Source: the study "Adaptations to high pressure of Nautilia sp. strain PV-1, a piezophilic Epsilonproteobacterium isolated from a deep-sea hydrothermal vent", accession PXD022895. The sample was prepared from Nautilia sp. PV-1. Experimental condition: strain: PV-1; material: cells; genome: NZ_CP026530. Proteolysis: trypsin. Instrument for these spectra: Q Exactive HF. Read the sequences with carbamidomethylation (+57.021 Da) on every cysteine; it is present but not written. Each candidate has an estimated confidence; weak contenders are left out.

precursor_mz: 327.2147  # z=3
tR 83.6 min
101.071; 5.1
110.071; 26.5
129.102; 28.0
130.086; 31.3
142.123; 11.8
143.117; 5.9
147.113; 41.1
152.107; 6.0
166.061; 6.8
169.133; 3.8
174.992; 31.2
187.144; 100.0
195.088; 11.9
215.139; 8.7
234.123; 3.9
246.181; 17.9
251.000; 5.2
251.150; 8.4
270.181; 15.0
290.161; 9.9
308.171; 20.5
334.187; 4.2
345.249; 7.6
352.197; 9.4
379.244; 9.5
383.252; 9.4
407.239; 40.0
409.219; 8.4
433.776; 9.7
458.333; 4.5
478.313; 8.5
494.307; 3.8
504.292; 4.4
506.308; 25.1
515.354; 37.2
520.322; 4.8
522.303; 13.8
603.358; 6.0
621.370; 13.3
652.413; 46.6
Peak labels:
147.113 → y(1) +K
246.181 → y(2) +V
345.249 → y(3) +V
458.333 → y(4) +L
515.354 → y(5) +G
652.413 → y(6) +H
383.252 → y(7)^2 +I
433.776 → y(8)^2 +T
215.139 → b(2) +LT
522.303 → b(5) +IHG
129.102 → y(1)-H2O
130.086 → y(1)-NH3
504.292 → b(5)-H2O
187.144 → a(2)
494.307 → a(5)
195.088 → internal HG
251.150 → internal IH
270.181 → internal GLV
308.171 → internal IHG
334.187 → internal TIH-H2O
352.197 → internal TIH
407.239 → internal HGLV
409.219 → internal TIHG
110.071 → imm. H
Rank 1: LTIHGLVVK
Est. probability: 0.99
Bond coverage: 8 of 8; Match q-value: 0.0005; From protein: Membrane protein insertase YidC (yidC, B9L9D7); Protein positions: 204-212